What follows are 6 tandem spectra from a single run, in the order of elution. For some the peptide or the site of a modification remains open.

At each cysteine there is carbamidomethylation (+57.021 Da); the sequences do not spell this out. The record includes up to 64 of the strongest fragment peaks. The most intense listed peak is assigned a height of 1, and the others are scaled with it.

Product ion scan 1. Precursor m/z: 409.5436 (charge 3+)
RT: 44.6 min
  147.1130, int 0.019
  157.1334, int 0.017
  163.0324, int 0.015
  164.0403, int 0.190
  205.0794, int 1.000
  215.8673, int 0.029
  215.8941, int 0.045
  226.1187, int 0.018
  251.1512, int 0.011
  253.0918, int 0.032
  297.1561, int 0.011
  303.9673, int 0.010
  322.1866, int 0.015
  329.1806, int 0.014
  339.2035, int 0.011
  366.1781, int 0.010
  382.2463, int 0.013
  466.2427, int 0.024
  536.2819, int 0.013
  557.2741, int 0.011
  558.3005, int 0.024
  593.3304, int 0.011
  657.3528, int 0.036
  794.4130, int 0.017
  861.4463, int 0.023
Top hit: [Gln->pyro-Glu]-QIEETLAHFR - toss-up, 60%
Matched peaks:
322.1866  y2
558.3005  y9^2

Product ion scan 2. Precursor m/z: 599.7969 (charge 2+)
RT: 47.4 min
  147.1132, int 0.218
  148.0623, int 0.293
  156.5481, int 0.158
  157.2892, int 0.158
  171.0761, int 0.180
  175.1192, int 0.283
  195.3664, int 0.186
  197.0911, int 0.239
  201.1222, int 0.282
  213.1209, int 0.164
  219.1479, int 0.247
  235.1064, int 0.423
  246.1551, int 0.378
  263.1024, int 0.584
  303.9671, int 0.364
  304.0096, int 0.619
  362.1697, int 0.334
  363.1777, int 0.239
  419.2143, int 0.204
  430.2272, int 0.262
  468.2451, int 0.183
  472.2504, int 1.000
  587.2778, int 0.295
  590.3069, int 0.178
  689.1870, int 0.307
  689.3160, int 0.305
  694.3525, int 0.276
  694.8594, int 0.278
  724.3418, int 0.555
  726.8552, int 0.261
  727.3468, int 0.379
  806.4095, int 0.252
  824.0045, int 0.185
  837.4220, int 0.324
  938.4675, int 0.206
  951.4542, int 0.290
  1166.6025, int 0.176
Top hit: DFVLHDPEAR - near certain, 99%
PTMs: none
Chemical formula: C53H79N15O17
Monoisotopic mass: 1197.5778 Da
Matched peaks:
175.1192  y1
235.1064  a2
246.1551  y2
263.1024  b2
362.1697  b3
419.2143  y7^2
472.2504  y4
587.2778  y5
724.3418  y6
727.3468  b6
837.4220  y7

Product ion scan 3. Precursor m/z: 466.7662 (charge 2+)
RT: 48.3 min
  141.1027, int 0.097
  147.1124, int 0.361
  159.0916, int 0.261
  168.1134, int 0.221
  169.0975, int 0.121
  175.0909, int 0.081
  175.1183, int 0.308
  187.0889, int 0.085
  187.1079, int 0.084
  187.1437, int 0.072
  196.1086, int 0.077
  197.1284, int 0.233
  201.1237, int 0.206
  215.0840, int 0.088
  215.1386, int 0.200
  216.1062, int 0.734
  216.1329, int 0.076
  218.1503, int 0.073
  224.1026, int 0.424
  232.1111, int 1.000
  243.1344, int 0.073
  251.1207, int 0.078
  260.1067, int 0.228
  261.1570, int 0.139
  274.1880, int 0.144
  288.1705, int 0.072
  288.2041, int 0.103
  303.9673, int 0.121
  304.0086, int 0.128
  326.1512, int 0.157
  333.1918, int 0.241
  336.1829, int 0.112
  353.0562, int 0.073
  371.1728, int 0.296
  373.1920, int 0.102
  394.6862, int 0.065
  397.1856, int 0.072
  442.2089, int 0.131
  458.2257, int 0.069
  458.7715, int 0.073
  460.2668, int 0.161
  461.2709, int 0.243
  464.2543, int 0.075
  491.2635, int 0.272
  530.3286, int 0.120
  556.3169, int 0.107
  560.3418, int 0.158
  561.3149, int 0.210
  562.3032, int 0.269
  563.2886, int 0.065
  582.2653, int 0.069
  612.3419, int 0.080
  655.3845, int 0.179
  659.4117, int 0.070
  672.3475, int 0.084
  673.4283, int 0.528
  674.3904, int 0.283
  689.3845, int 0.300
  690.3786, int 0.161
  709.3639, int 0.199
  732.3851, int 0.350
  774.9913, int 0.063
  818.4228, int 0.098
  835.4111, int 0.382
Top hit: CVLVSLNK - near certain, 99%
PTMs: only the fixed ones
Chemical formula: C40H73N11O12S
Monoisotopic mass: 931.5161 Da
Matched peaks:
147.1124  y1
232.1111  a2
260.1067  b2
261.1570  y2
373.1920  b3
461.2709  y4
560.3418  y5
673.4283  y6

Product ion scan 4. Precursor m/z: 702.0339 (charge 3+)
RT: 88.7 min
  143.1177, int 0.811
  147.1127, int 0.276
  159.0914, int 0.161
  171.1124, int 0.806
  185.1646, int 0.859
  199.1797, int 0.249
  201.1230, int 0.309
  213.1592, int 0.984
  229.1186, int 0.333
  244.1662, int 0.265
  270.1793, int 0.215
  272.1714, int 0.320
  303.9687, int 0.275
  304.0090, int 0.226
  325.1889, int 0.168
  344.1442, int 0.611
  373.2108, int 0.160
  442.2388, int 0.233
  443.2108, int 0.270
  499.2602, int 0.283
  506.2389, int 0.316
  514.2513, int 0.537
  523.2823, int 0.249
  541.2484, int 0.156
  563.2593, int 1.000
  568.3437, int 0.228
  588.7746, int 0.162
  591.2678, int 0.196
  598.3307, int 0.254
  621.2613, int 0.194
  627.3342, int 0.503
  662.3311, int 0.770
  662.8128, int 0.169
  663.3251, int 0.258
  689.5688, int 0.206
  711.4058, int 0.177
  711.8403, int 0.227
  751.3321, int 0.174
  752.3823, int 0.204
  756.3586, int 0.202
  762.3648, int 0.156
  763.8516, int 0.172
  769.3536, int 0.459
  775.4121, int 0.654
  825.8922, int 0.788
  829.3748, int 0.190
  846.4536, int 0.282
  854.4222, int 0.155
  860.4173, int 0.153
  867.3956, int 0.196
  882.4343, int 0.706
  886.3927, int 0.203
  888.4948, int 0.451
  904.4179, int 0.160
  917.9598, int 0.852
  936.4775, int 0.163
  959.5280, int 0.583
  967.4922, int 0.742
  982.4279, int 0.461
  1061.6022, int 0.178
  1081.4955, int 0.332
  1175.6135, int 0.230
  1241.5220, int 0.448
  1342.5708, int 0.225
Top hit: AVVALIDVFHQYSGREGDK - very likely, 90%
PTMs: none
Chemical formula: C94H146N26O29
Monoisotopic mass: 2103.0749 Da
Matched peaks:
143.1177  a2
147.1127  y1
171.1124  b2
270.1793  b3
588.7746  y10^2
711.8403  y12^2
769.3536  y13^2
825.8922  y14^2
882.4343  y15^2
917.9598  y16^2
967.4922  y17^2
Further peaks fit a co-eluting peptide: LVIPGGIDTSTHFHQTFMNATCVDDFYHGTK [z=5] - b2 213.1592, y4 442.2388, y7 867.3956, y8 982.4279, y9 1081.4955, y10 1241.5220, y11 1342.5708

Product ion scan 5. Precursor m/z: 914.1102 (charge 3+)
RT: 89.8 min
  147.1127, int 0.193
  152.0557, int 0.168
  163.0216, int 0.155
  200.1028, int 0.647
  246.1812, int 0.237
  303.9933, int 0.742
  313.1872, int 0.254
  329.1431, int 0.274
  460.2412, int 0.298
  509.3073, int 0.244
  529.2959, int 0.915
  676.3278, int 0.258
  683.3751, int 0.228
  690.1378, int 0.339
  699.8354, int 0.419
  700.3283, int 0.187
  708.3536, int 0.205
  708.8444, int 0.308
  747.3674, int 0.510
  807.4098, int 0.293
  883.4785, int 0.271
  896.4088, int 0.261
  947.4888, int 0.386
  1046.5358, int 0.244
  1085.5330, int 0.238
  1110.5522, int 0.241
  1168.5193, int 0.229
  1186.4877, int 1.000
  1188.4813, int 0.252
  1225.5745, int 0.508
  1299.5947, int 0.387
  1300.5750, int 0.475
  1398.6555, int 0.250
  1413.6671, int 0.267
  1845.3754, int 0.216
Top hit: ASQSQLFHSVTETVDYSLAM[Oxidation]PGEVK - very likely, 90%
PTMs: oxidation on M20
Chemical formula: C119H186N30O42S
Monoisotopic mass: 2739.3062 Da
Matched peaks:
147.1127  y1
246.1812  y2
529.2959  y5
676.3278  y6
683.3751  y7-CH4SO
699.8354  b13-H2O^2
700.3283  b13-NH3^2
708.8444  b13^2
747.3674  y7
947.4888  y9
1085.5330  b10
1110.5522  y10
1225.5745  y11
1398.6555  b13-H2O

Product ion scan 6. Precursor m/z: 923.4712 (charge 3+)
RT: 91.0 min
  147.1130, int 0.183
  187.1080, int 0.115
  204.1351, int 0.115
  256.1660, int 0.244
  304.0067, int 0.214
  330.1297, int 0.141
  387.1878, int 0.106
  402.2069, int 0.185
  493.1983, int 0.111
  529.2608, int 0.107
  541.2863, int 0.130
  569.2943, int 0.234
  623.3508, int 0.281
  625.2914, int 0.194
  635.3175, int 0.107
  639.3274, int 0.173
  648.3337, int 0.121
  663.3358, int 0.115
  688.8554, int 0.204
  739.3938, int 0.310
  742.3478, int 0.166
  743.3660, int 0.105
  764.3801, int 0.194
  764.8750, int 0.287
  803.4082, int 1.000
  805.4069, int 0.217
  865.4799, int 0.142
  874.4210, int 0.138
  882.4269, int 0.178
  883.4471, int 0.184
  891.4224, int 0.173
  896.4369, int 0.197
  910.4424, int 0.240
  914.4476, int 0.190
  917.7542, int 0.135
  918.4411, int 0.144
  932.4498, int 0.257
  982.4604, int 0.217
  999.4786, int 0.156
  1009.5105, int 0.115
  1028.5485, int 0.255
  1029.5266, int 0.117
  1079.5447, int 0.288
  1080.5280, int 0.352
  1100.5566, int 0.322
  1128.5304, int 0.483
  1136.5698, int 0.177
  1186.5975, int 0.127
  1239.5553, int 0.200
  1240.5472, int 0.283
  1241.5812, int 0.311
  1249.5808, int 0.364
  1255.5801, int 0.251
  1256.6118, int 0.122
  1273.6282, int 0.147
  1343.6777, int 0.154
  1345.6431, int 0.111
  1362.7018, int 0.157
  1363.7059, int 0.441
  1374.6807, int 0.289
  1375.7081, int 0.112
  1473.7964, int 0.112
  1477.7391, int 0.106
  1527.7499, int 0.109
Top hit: LPSEAAPTELAQSVTSSAYLEPLHEK - very likely, 90%
PTMs: none
Chemical formula: C122H194N30O43
Monoisotopic mass: 2767.3916 Da
Matched peaks:
147.1130  y1
541.2863  y9-H2O^2
569.2943  b6
623.3508  y5
648.3337  b7-H2O
865.4799  y7
896.4369  b9
1009.5105  b10
1028.5485  y8
1100.5566  y20^2
1186.5975  y10
1256.6118  y11-NH3
1273.6282  y11
1374.6807  y12
1477.7391  b15-H2O
Further peaks fit a co-eluting peptide: AYHEQLSVAEITNACFEPANQM[Oxidation]VK [z=3] - y5 635.3175, b6 742.3478, y7 803.4082, y8 932.4498, b10 1128.5304, y10 1239.5553, b14 1527.7499

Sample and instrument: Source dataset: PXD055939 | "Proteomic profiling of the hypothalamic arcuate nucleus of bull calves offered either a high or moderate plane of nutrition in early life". organism=Bos taurus. The study asks how a high versus moderate plane of nutrition from 2 to 12 weeks of age affects the proteome of the hypothalamic arcuate nucleus in dairy bull calves, in the context of earlier reproductive development. Arcuate nucleus tissue was collected at 12 weeks of age from calves in both diet groups and analysed by label-free proteomics, alongside miRNA and mRNA sequencing. Tissue homogenised with beads, protein extracted and digested with the PreOmics iST kit; peptides in 3% acetonitrile/0.1% formic acid analysed by label-free nanoLC-MS/MS on an M-Class UPLC coupled to a Q Exactive HF-X; MaxQuant/Andromeda search. Sample details: material: hypothalamic arcuate nucleus. Digested with trypsin. Ion dissociation was performed by HCD.